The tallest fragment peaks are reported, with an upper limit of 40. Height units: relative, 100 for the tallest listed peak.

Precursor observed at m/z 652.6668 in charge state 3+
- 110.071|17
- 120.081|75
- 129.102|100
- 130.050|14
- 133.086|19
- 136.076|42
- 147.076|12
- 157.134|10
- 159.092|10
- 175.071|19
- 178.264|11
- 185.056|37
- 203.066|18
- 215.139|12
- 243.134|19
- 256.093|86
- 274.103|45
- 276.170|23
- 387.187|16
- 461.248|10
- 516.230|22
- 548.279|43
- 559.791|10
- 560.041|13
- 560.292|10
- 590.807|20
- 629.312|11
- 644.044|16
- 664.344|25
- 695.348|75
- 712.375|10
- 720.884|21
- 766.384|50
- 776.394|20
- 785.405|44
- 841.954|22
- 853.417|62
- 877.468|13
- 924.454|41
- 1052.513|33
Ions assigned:
256.093: b3-H2O
695.348: y6
120.081: Imm-F
853.417: y8
766.384: y7
274.103: b3
785.405: y14^2
548.279: y5
924.454: y9
185.056: b2-H2O
1052.513: y10
664.344: y12^2
276.170: internal-FK
841.954: y15^2
516.230: b5
720.884: y13^2
590.807: y11^2
243.134: internal-LE
175.071: a2
203.066: b2
387.187: b4
130.050: y1-NH3
877.468: y16^2
147.076: y1
215.139: internal-LE-CO
629.312: b6
461.248: y4
712.375: y13-NH3^2
Call: DSALEIFKQASAFSRASQ [99%]
Chemical formula: C85H134N24O29
Mass error: +1.9 ppm
Intensity explained: 76%
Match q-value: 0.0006
Order not shown by the fragments: D1-S2, R15-S17

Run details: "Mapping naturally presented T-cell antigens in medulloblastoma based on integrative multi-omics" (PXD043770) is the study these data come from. Sample: Homo sapiens. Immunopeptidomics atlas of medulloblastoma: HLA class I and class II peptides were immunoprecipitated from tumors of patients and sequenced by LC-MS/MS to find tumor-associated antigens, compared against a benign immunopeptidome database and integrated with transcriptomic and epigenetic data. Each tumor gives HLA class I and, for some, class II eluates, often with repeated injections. Recorded for this sample: material: brain tumor tissue; clinical group: medulloblastoma; extract: HLA class II immunoprecipitation (Tü39 and L243). Enzyme: none (no digestion step). Instrument used: Orbitrap Fusion Lumos. Fragmentation used: HCD.